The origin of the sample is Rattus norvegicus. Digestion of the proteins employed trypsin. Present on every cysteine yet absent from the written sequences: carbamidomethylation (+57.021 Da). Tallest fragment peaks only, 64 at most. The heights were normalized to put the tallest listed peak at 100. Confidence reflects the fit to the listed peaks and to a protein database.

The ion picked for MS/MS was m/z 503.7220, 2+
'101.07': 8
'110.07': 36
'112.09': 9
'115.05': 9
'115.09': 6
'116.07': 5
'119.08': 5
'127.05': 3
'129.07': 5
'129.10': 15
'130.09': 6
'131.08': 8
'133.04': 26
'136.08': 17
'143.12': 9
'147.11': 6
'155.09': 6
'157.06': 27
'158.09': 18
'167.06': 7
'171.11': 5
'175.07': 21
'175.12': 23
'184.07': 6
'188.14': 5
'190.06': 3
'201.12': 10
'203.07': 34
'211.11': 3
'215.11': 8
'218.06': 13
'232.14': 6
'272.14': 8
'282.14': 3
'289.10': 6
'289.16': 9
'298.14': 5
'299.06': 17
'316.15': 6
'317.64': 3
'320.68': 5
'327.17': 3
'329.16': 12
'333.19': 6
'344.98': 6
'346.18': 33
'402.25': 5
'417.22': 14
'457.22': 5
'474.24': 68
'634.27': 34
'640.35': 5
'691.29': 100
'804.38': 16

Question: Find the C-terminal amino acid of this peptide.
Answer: Residue: arginine (R).

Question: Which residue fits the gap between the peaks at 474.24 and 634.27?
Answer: Peak-to-peak difference 160.03; matches cysteine (C) with carbamidomethylation, residue mass 160.03.

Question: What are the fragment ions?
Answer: {"175.12": "y1 +R", "232.14": "y2 +G", "289.16": "y3 +G", "346.18": "y4 +G", "417.22": "y5 +A", "474.24": "y6 +G", "634.27": "y7 +C", "317.64": "y7++", "691.29": "y8 +G", "804.38": "y9 +L", "203.07": "b2 +SD", "316.15": "b3 +L", "158.09": "y1-NH3", "215.11": "y2-NH3", "272.14": "y3-NH3", "329.16": "y4-NH3", "457.22": "y6-NH3", "298.14": "b3-H2O", "175.07": "a2", "101.07": "int. GA-CO", "115.05": "int. GG", "129.07": "int. GA", "143.12": "int. LG-CO", "171.11": "int. LG", "190.06": "int. GC-CO", "218.06": "int. GC", "289.10": "int. CGA", "112.09": "imm(R-NH3)", "133.04": "imm(C(cam))"}

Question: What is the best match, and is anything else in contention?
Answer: SDLGCGAGGGR (secure)

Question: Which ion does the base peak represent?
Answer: It is y8 at m/z 691.29: the last 8 residues (GCGAGGGR), charge 1+.

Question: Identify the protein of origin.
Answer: Complement C5 (C5, P08650), residues 631 to 641; number of other genes with the same peptide: 1.

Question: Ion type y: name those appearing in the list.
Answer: y1, y2, y3, y4, y5, y6, y7, y8 and y9.

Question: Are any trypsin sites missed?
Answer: No missed sites.